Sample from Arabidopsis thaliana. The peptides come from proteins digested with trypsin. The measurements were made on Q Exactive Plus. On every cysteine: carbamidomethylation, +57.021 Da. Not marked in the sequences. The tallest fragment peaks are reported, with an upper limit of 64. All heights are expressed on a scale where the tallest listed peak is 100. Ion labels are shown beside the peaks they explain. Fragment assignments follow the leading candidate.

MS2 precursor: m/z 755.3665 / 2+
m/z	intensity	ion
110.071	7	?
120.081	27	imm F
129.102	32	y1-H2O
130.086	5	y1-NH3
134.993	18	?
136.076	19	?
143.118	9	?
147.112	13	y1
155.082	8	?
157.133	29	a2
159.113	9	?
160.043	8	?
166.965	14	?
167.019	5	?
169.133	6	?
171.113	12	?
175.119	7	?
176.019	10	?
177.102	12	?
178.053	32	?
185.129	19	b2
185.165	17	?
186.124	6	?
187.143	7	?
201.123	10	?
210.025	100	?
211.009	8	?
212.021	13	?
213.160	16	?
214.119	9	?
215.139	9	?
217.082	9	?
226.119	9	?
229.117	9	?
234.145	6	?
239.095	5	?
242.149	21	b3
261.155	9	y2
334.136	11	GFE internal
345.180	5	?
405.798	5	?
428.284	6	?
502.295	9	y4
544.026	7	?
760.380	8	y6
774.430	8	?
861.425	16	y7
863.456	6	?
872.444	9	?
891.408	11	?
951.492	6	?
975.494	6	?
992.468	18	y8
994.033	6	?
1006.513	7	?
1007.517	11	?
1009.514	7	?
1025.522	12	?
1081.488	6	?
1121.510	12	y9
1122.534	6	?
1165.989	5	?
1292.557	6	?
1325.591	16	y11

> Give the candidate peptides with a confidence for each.
  ALGFEMTEEQINK 0.99